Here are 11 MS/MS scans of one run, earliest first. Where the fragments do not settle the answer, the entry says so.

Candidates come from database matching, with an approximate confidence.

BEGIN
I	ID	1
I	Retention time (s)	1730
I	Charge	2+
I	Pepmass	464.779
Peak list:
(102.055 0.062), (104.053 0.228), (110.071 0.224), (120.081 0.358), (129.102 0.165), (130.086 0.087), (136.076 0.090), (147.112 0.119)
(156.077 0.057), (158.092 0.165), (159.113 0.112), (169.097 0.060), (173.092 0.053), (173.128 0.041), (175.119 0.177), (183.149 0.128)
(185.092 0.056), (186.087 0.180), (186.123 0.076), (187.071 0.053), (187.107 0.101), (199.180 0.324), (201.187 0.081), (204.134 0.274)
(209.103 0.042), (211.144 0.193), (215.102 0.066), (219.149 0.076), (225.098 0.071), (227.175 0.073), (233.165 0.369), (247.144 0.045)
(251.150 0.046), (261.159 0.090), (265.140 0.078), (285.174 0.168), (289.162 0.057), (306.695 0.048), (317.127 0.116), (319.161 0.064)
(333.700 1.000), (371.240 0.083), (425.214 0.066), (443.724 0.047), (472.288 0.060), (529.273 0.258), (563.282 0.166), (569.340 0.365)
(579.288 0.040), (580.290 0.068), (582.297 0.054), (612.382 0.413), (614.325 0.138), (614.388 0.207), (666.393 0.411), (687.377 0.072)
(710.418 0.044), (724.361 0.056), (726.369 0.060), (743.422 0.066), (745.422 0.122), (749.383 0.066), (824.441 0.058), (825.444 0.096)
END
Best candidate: no confident match

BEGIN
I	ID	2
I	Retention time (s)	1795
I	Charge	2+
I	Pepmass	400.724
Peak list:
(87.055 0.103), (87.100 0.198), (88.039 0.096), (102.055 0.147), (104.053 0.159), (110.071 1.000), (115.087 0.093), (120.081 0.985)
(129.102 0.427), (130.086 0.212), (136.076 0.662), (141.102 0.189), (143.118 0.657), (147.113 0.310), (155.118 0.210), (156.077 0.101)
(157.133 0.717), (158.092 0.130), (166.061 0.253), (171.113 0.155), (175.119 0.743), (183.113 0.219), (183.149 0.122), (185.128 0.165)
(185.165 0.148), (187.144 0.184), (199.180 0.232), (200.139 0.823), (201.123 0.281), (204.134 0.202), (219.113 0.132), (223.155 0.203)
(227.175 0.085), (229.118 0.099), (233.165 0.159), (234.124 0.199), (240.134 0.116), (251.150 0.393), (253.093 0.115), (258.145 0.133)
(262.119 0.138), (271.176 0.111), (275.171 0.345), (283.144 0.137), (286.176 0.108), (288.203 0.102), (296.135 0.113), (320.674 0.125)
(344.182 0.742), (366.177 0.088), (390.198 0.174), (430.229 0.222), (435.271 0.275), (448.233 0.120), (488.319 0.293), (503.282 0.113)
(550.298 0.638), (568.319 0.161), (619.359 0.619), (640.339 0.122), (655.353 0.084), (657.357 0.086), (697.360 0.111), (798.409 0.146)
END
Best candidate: no reliable match

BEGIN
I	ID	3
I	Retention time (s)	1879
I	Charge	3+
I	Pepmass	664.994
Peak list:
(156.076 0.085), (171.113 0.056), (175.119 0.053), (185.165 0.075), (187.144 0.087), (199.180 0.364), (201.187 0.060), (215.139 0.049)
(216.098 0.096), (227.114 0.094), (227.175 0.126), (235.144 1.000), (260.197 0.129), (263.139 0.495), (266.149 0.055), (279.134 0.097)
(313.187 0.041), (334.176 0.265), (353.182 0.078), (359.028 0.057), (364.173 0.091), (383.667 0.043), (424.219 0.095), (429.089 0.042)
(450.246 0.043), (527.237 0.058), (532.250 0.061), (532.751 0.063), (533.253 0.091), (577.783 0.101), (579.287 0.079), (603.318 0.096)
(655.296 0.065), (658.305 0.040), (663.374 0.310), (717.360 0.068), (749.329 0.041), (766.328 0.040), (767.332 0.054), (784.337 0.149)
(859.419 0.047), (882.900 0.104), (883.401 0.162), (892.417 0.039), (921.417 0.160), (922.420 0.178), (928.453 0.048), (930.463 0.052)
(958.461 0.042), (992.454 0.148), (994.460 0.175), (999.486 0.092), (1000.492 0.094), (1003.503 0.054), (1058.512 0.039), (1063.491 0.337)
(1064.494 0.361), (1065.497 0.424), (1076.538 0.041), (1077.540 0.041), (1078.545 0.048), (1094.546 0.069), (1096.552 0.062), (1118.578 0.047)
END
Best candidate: unassigned

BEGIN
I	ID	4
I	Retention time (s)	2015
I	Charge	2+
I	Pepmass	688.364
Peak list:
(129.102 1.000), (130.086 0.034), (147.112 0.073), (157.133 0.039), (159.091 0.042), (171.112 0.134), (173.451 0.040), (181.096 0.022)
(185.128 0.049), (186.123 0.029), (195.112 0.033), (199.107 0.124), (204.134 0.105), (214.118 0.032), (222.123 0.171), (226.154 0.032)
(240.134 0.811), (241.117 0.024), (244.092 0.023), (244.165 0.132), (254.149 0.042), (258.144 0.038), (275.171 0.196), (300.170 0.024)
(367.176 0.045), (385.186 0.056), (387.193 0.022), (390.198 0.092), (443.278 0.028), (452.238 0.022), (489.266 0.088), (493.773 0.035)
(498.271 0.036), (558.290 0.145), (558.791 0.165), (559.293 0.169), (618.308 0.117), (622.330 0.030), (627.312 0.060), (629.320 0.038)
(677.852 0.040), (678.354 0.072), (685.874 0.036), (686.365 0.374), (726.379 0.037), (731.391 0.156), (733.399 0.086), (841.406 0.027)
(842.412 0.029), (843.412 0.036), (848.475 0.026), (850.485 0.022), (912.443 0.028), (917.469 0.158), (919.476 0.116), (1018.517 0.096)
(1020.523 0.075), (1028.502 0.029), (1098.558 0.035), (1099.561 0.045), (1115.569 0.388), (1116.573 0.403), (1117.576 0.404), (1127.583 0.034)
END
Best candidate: none found
Some peaks fit a peptide that may have been co-isolated: EKPTWLEVDAGK/2 at m/z 686.86, with y1 147.112, y2 204.134, b2 258.144, y3 275.171, y4 390.198, y5 489.266, y6 618.308, y7 731.391, y8 917.469, y9 1018.517, y10 1115.569

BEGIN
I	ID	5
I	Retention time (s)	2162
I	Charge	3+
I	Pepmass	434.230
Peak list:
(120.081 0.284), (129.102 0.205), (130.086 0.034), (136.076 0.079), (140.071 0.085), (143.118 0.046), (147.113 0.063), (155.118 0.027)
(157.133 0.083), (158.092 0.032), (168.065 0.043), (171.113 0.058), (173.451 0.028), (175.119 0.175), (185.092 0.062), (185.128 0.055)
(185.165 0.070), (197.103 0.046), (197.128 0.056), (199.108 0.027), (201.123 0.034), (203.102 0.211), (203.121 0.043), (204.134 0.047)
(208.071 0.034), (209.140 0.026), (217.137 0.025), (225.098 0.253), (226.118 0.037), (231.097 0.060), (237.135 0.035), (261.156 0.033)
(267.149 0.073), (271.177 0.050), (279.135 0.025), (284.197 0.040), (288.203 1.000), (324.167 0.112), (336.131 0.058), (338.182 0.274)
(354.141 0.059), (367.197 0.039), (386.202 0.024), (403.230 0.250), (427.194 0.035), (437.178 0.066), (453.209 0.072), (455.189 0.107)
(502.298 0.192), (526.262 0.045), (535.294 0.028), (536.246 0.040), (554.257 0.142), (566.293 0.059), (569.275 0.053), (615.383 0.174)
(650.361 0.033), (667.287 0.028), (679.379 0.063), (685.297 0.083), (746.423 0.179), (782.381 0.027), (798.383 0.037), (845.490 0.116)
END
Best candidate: unidentified
Some peaks fit a peptide that may have been co-isolated: TESHVMLVDLR/3 at m/z 433.89, with y1 175.119, b2 231.097, y2 288.203, y3 403.230, b4 455.189, y4 502.298, b5 554.257, y5 615.383, b6 685.297, y6 746.423, b7 798.383, y7 845.490

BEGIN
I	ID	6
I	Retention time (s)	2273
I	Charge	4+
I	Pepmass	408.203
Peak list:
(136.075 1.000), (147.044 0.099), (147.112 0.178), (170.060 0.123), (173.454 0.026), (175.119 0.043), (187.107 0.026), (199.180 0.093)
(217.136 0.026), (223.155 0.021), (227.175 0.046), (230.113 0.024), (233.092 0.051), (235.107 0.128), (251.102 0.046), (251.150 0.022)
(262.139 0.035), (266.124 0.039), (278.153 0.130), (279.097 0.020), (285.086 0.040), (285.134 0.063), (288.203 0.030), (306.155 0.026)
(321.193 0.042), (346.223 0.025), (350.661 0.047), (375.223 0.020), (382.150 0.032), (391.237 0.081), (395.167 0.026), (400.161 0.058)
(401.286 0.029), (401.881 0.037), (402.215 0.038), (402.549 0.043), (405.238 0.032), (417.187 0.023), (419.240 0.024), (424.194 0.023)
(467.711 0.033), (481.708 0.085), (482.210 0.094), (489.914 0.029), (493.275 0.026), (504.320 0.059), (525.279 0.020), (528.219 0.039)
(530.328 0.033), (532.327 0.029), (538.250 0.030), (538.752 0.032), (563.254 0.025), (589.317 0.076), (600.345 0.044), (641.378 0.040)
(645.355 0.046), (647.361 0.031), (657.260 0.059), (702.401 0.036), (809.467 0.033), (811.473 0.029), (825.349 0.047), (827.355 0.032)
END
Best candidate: not identified

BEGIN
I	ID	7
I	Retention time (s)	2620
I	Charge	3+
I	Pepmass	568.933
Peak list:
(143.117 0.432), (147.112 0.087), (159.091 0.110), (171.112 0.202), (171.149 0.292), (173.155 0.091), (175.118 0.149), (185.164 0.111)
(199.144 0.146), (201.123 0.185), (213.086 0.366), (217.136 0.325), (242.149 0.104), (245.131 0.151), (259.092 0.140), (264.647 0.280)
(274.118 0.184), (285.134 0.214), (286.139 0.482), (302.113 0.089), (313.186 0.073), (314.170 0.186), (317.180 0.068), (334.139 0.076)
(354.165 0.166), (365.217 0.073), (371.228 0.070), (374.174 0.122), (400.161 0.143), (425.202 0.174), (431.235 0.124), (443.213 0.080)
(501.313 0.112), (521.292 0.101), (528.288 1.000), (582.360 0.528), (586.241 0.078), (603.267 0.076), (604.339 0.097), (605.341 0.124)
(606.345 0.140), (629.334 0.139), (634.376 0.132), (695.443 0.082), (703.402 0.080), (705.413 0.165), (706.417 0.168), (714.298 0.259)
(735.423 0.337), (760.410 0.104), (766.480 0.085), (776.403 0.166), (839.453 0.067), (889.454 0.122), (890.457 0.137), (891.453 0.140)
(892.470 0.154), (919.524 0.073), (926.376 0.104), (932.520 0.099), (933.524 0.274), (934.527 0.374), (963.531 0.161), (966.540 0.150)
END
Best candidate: no reliable match

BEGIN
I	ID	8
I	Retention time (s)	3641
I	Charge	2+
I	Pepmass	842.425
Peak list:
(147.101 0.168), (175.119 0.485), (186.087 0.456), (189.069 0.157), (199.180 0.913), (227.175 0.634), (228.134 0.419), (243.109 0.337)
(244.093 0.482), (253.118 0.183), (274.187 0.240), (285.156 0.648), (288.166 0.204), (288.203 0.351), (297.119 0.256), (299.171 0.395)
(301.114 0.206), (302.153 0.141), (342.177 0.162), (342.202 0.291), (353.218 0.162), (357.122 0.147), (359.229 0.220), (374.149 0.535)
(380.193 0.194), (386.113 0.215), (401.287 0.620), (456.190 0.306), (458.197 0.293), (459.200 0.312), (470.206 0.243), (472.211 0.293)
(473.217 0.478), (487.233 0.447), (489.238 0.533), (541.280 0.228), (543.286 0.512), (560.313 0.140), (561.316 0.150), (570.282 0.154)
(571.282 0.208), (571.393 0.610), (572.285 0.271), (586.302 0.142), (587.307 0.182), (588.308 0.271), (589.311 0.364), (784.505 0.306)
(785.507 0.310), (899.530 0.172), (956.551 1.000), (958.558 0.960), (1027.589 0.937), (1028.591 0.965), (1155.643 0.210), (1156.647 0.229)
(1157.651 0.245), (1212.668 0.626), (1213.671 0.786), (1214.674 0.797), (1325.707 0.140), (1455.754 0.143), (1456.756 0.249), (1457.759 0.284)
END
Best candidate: no peptide assigned
Some peaks fit a peptide that may have been co-isolated: LLDQGQAGDNVGILLR/2 at m/z 841.46, with y1 175.119, b2 227.175, y2 288.203, b3 342.202, y3 401.287, y5 571.393, y7 784.505, y8 899.530, y9 956.551, y10 1027.589, y11 1155.643, y12 1212.668, y14 1455.754

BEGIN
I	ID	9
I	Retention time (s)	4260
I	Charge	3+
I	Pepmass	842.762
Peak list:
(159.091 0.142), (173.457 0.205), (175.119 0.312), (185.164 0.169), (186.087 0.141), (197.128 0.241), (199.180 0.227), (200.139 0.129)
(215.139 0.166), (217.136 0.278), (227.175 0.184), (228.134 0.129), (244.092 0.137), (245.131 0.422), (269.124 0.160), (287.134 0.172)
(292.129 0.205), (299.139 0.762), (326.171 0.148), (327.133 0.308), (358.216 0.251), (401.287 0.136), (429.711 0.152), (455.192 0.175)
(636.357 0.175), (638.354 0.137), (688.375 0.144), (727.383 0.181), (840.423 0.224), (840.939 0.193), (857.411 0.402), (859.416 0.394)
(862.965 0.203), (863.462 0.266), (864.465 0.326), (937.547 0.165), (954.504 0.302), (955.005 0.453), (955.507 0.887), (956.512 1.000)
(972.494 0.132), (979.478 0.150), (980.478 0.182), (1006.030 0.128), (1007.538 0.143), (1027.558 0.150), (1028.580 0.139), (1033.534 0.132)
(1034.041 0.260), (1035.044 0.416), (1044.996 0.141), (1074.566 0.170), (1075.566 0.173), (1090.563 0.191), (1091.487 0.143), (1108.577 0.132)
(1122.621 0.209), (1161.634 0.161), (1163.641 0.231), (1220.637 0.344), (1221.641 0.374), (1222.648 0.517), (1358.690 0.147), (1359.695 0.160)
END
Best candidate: none found

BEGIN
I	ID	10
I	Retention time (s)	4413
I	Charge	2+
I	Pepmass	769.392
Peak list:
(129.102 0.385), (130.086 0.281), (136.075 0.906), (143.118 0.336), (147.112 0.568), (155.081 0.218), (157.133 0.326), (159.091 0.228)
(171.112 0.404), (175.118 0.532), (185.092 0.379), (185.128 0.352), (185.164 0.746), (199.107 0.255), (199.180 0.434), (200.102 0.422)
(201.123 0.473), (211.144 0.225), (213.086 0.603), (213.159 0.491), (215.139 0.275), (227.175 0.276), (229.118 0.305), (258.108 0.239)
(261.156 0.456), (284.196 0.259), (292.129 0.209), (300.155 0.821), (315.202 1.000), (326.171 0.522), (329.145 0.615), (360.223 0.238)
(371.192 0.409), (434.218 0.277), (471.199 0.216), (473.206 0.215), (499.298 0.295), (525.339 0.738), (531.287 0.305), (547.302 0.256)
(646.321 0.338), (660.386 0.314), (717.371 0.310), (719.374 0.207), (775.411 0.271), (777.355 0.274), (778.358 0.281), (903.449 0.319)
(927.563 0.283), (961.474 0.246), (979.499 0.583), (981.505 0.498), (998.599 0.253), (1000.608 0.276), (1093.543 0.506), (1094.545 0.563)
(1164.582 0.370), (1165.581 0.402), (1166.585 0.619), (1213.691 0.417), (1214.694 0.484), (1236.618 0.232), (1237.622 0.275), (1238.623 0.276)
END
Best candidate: unidentified

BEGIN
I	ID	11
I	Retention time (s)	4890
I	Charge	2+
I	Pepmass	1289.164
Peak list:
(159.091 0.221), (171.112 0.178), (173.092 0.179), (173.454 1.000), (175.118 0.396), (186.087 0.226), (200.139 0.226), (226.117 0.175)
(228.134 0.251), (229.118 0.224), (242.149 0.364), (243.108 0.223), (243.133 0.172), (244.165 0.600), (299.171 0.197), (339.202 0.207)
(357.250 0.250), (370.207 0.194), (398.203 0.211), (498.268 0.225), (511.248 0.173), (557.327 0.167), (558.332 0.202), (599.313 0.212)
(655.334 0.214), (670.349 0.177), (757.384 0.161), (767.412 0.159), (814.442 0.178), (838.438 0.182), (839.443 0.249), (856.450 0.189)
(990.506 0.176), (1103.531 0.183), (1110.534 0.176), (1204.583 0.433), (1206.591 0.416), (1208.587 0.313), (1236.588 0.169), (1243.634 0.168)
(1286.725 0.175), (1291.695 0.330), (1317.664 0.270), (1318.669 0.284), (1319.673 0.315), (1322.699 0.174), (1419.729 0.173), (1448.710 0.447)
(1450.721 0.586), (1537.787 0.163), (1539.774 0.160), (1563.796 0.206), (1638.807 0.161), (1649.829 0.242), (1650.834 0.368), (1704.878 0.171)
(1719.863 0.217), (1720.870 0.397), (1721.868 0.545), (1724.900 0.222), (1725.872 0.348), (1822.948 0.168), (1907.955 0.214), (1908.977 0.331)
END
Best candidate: no confident match

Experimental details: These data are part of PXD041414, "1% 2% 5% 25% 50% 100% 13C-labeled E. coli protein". Sample species: Escherichia coli. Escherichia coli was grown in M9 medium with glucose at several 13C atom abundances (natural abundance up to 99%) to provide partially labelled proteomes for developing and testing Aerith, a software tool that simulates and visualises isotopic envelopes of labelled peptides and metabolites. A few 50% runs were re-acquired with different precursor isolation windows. Recorded for this sample: material: cells; medium: M9 minimal medium with glucose; extract: TCA-acetone protein extract, FASP tryptic digest; treatment: 13C-glucose labelling; dose: 5% 13C atom abundance. The enzyme used for digestion was trypsin. Spectra from Orbitrap Fusion, fragmentation method HCD.